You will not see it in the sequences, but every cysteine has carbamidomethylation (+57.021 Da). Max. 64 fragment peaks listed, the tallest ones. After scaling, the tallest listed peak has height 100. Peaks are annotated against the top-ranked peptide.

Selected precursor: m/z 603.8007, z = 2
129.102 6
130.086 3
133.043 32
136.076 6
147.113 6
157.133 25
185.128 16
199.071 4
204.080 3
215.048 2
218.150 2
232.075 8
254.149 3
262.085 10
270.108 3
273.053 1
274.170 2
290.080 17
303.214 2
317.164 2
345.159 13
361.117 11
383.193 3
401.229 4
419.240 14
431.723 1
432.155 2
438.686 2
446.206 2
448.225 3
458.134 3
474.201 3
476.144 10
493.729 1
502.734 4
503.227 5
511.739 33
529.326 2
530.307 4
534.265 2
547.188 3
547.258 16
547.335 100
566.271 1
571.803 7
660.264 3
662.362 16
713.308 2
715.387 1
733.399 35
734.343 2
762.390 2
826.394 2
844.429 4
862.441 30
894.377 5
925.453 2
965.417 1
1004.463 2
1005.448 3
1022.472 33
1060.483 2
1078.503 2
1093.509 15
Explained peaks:
| m/z | ion |
|---|---|
| 129.102 | y1-H2O |
| 130.086 | y1-NH3 |
| 133.043 | Imm-C(cam) |
| 147.113 | y1 |
| 157.133 | a2 |
| 185.128 | b2 |
| 204.080 | internal-AC-CO |
| 232.075 | internal-AC |
| 262.085 | internal-CE-CO |
| 290.080 | internal-CE |
| 303.214 | y2 |
| 317.164 | a3 |
| 345.159 | b3 |
| 361.117 | internal-ACE |
| 401.229 | internal-PFR |
| 431.723 | y7++ |
| 432.155 | internal-ACEA |
| 446.206 | a4 |
| 474.201 | b4 |
| 476.144 | internal-CEAD |
| 502.734 | y8-H2O++ |
| 503.227 | y8-NH3++ |
| 511.739 | y8++ |
| 529.326 | y4-H2O |
| 530.307 | y4-NH3 |
| 547.258 | y9++ |
| 547.335 | y4 |
| 660.264 | b6 |
| 662.362 | y5 |
| 715.387 | y6-H2O |
| 733.399 | y6 |
| 844.429 | y7-H2O |
| 862.441 | y7 |
| 1004.463 | y8-H2O |
| 1005.448 | y8-NH3 |
| 1022.472 | y8 |
| 1060.483 | b9 |
| 1093.509 | y9 |
First choice: LACEADPFRK (0.99)
Precursor error: +0.5 ppm
Explained intensity: 86%
Cleavages seen: 8 of 9
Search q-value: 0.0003
Source protein: Ankyrin repeat domain-containing protein 17 isoform X1 (LOC113496677, A0A7E5VUF2)
Residues: 646-655
Precursor neutral mass: 1205.587 Da

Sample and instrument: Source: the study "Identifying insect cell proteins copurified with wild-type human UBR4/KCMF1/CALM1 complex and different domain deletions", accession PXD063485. The analysed material came from Trichoplusia ni. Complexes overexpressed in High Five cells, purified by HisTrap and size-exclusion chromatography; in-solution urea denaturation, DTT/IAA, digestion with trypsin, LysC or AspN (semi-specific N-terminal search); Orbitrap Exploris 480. Digestion protease: trypsin. The instrument was Orbitrap Exploris 480, and the fragmentation method was HCD.